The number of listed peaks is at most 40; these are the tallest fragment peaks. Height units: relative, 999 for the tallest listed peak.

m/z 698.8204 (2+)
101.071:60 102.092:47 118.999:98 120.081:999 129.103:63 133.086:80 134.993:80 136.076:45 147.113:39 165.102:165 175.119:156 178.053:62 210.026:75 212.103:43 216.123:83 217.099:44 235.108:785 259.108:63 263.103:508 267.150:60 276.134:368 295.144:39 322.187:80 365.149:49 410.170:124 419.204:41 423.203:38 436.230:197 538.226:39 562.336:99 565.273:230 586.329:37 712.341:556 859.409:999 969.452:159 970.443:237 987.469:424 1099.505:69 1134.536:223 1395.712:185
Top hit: DFFQFFENFR
Est. probability: 0.99
Mods: none; Calculated monoisotopic mass: 1395.6248 Da; Precursor error: +1.0 ppm; Cleavages seen: 8 of 9; From protein: E3 ubiquitin-protein ligase UBR1 (UBR1, P19812); Organism: Saccharomyces cerevisiae; Precursor neutral mass: 1395.626 Da
Peak assignments: 120.081 [immonium F], 859.409 [y6], 235.108 [a2], 712.341 [y5], 263.103 [b2], 987.469 [y7], 276.134 [int FQ], 970.443 [y7-NH3], 565.273 [y4], 1134.536 [y8], 436.230 [y3], 969.452 [y7-H2O], 175.119 [y1], 410.170 [b3], 322.187 [y2], 267.150 [int FF-CO], 101.071 [immonium Q], 419.204 [y3-NH3], 295.144 [int FF], 538.226 [b4], 423.203 [int FFQ]

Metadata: Species listed for the study: Chlamydomonas reinhardtii and Saccharomyces cerevisiae. Experimental condition: material: cell lysate; medium: full medium with 2% glucose; extract: GFP-Trap co-immunoprecipitation, on-bead tryptic digest. Digestion of the proteins employed trypsin. Source instrument: Q Exactive HF. Multiply charged fragments may be listed at their singly charged m/z, since the data were charge-deconvoluted.